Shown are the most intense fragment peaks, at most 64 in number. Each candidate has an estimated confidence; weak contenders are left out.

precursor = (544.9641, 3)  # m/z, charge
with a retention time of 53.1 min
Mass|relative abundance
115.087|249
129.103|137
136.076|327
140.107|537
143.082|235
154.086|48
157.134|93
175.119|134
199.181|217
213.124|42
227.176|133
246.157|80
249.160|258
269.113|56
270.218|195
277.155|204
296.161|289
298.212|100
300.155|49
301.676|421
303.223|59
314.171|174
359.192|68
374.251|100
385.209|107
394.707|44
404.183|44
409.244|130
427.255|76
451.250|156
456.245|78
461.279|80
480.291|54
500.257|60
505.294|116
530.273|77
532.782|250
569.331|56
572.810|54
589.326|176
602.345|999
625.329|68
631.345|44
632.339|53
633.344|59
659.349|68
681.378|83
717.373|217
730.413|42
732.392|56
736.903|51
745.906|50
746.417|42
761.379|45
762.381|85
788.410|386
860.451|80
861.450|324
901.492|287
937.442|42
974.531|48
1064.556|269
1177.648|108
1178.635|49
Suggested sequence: AAEK[Propionyl]LYLADPMKAR
Confidence in the match: high
Next best: n/a
PTMs: propionylation on K4; Calculated monoisotopic mass: 1631.8705 Da; Precursor error: -0.0 ppm; Taxon: Homo sapiens; Neutral mass: 1631.870 Da; Order not shown by the fragments: none
Peaks accounted for: y5+ (602.35), y5++ (301.68), y7+ (788.41), Y immonium (136.08), internal EK[Propionyl]-H2O (296.16), y8+ (901.49), y9+ (1064.56), internal LY-CO (249.16), y9++ (532.78), a2+ (115.09), b2+ (143.08), y6+ (717.37), internal LY (277.16), internal K[Propionyl]L-CO (270.22), y10++ (589.33), internal EK[Propionyl] (314.17), y8++ (451.25), y1+ (175.12), internal EK[Propionyl]L-H2O (409.24), y4+ (505.29), y10+ (1177.65), internal AEK[Propionyl] (385.21), internal K[Propionyl]L (298.21), y3+ (374.25), y11++ (681.38), internal K[Propionyl]LY (461.28), y2+ (246.16), b4+ (456.25), internal EK[Propionyl]L (427.26), y6++ (359.19), b6+ (732.39), b5+ (569.33), y12-H2O++ (736.90), y12++ (745.91), internal LAD (300.16), y7++ (394.71)

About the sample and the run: organism=Homo sapiens. Recorded for this sample: strain: U2OS; material: cells (histone gel bands from total extract). Digestion enzyme: trypsin. The instrument was Q Exactive HF, and the fragmentation method was HCD.